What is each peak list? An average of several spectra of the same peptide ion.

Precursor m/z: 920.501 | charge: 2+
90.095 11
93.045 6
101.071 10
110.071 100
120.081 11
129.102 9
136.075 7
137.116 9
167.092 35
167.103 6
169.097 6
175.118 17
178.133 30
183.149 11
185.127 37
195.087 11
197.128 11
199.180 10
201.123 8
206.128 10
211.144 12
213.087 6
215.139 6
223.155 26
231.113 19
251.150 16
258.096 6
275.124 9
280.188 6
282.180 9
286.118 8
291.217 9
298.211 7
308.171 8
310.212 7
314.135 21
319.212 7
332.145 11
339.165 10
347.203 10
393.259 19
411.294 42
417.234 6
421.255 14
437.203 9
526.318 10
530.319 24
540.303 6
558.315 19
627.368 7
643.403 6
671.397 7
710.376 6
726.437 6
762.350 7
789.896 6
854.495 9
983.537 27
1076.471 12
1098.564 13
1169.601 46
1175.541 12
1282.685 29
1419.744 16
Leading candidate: LIGHHIADEQVTDILR(+10) [confident]
Chemical formula: C74[13C]6H132N20[15N]4O25
Intensity explained: 64%
Bonds covered: 12 of 15
Protein match: Phenylalanine--tRNA ligase beta subunit (pheT, P07395)
Protein positions: 416-431
Fragment assignments:
immonium Q 101.071
immonium H 110.071
int(GH-CO) 167.092
y1 185.127
int(GH) 195.087
a2 199.180
int(VT) 201.123
int(HI-CO) 223.155
int(HI) 251.150
int(HH) 275.124
y2 298.211
int(IGH) 308.171
int(GHH) 332.145
a4 393.259
y3 411.294
b4 421.255
y4 526.318
a5 530.319
b5-H2O 540.303
b5 558.315
y5 627.368
a6 643.403
b6 671.397
y12²⁺ 710.376
y6 726.437
y7 854.495
y8 983.537
y9 1098.564
y10 1169.601
y11 1282.685
y12 1419.744

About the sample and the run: Source organism: Escherichia coli. Fragmentation mode: HCD.